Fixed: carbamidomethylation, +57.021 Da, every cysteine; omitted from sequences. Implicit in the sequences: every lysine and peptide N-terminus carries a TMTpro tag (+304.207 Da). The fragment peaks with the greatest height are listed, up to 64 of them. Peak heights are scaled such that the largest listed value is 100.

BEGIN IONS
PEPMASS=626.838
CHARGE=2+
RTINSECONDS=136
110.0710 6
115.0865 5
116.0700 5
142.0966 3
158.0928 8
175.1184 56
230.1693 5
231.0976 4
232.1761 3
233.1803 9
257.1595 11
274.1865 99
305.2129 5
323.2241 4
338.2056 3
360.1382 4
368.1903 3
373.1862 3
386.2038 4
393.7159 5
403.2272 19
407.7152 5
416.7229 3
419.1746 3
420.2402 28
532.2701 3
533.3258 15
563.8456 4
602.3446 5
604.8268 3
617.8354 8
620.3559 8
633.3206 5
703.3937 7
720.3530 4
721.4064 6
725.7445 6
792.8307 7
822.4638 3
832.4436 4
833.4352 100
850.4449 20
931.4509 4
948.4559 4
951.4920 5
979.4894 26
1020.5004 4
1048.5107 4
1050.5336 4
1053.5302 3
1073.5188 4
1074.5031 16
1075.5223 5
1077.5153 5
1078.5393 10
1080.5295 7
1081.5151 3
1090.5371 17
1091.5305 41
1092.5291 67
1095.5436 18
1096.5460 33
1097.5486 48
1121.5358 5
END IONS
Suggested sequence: DLSTEEVR, 0.99
Explained intensity: 54%; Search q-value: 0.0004; Species: Homo sapiens; Precursor neutral mass: 1251.661 Da; Order not fixed by the main ion series: none
Matched peaks: y1 +R (175.12), y2 +V (274.19), y3 +E (403.23), y4 +E (532.27), y5 +T (633.32), y6 +S (720.35), y7 +L (833.44), b1 +D (420.24), b2 +L (533.33), b3 +S (620.36), b4 +T (721.41), b5 +E (850.44), b6 +E (979.49), y1-NH3 (158.09), y2-NH3 (257.16), y3-NH3 (386.20), b3-H2O (602.34), b4-H2O (703.39), b5-H2O (832.44), a6 (951.49), prec-H2O^2+ (617.84), int. TE (231.10), int. TEE (360.14), cleaved tag (305.21)

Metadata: The sample material stems from Homo sapiens. Recorded for this sample: run type: fraction series; material: spinal cord tissue; extract: high-pH reversed-phase peptide fraction; fraction: 28. Digest: trypsin. Mass spectrometer: Orbitrap Astral. Fragmentation method: HCD.